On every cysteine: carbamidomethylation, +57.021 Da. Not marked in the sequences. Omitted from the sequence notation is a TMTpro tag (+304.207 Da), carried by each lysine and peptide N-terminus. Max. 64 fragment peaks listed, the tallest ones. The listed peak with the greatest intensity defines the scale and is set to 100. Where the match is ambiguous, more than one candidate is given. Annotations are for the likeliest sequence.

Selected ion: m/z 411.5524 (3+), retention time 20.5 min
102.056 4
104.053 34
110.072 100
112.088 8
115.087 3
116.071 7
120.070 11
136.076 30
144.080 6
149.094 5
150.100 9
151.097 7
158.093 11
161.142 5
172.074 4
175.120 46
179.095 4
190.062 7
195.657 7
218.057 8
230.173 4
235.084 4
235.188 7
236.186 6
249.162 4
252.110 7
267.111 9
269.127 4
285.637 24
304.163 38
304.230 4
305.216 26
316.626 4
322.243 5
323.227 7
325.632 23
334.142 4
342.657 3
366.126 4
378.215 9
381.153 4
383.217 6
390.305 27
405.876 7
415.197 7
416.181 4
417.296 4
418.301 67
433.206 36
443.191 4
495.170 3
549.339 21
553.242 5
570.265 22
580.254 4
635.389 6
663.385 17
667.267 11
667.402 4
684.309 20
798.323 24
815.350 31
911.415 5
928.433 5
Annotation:
mz,ion
102.056,immonium E
104.053,immonium M
110.072,immonium H
112.088,immonium R-NH3
158.093,y1-NH3+
175.120,y1+
252.110,int. NH
267.111,int. HE
285.637,y4++
304.163,y2+
305.216,tag ion
334.142,y5-NH3++
342.657,y5++
381.153,int. NHE
390.305,a1+
405.876,prec-NH3+++
415.197,y3-H2O+
416.181,y3-NH3+
418.301,b1+
433.206,y3+
549.339,b2+
553.242,y4-NH3+
570.265,y4+
635.389,a3+
663.385,b3+
684.309,y5+
798.323,y6-NH3+
815.350,y6+
Best match: IMNHEER [almost certain, 99%]
Mods: only the fixed ones; Molecular formula: C45[13C]7H86N14[15N]2O16S; Calculated monoisotopic mass: 1231.6304 Da; Matched intensity: 72%; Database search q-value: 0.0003; Protein match: Serine/threonine-protein kinase MRCK beta (Cdc42bpb, Q7TT50); Protein's organism: Mus musculus

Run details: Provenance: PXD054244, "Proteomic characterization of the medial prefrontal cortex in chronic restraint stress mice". The biological material was derived from Mus musculus. Protein cleavage by trypsin. Measurements were performed with Orbitrap Fusion Lumos as the instrument.